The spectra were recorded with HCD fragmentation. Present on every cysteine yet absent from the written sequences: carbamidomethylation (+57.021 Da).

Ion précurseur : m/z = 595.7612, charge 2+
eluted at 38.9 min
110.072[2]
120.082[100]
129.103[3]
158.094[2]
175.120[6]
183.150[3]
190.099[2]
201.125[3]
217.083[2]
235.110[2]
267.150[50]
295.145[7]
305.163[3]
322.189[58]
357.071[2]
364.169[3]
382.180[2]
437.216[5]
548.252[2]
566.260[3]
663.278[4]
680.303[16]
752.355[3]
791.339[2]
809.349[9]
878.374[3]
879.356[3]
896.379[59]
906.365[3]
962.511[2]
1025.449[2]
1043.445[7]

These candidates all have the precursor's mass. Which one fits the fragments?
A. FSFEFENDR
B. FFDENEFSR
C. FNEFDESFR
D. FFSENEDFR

Option D, FFSENEDFR.

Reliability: 0.99
Ions assigned: {"120.082": "imm. F", "158.094": "y1-NH3", "175.120": "y1", "217.083": "internal SE", "235.110": "internal FS", "267.150": "a2", "295.145": "b2", "305.163": "y2-NH3", "322.189": "y2", "364.169": "b3-H2O", "382.180": "b3", "437.216": "y3", "548.252": "y4-H2O", "566.260": "y4", "663.278": "y5-NH3", "680.303": "y5", "791.339": "y6-H2O", "809.349": "y6", "878.374": "y7-H2O", "879.356": "y7-NH3", "896.379": "y7", "1043.445": "y8"}